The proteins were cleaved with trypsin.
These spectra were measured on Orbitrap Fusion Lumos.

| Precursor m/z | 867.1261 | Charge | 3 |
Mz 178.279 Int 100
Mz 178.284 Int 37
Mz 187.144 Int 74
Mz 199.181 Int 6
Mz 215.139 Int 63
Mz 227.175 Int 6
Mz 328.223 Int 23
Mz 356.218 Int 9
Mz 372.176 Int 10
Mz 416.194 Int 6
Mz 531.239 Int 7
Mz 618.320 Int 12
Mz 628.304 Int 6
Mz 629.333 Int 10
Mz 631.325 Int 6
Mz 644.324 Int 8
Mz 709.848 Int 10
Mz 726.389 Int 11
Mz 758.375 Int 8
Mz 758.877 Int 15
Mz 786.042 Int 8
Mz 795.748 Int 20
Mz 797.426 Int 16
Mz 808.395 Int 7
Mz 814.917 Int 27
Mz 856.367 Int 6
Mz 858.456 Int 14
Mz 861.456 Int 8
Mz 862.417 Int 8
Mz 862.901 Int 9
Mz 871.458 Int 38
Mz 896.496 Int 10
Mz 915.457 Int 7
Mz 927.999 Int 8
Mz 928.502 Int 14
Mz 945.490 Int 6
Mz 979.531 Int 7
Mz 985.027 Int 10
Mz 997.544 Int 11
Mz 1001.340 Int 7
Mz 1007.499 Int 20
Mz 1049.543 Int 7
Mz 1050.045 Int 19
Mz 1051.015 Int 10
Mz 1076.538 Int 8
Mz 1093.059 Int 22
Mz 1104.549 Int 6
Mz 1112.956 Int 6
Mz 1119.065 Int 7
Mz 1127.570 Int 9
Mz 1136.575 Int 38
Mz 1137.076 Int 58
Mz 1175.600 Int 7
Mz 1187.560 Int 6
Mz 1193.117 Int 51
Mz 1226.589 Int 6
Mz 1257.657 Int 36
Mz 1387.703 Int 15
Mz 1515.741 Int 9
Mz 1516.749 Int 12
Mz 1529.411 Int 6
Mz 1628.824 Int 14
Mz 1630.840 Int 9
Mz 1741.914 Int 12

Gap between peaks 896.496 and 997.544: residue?
The step is 101.048; threonine (T) has residue mass 101.048 and matches it.

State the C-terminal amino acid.
Residue: lysine (K).

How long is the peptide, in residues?
Peptide length = 24 residues.

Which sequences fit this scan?
TILSSENIILEEPYTVAGGHQSIK 99%

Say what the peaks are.
187.144  a2
199.181  int(IL-28)
215.139  b2
227.175  int(IL)
328.223  b3
356.218  int(ILE)
372.176  int(LEE)
629.333  y12^2+
631.325  b6
726.389  y7
758.375  y14^2+
795.748  y22^3+
797.426  y8
814.917  y15^2+
858.456  b8
861.456  precursor-17^3+
871.458  y16^2+
896.496  y9
927.999  y17^2+
928.502  y17^2+ isotope
979.531  y10-18
985.027  y18^2+
997.544  y10
1049.543  y19^2+
1093.059  y20^2+
1127.570  y21-18^2+
1136.575  y21^2+
1137.076  y21^2+ isotope
1193.117  y22^2+
1257.657  y12
1515.741  y14
1516.749  y14 isotope
1628.824  y15
1741.914  y16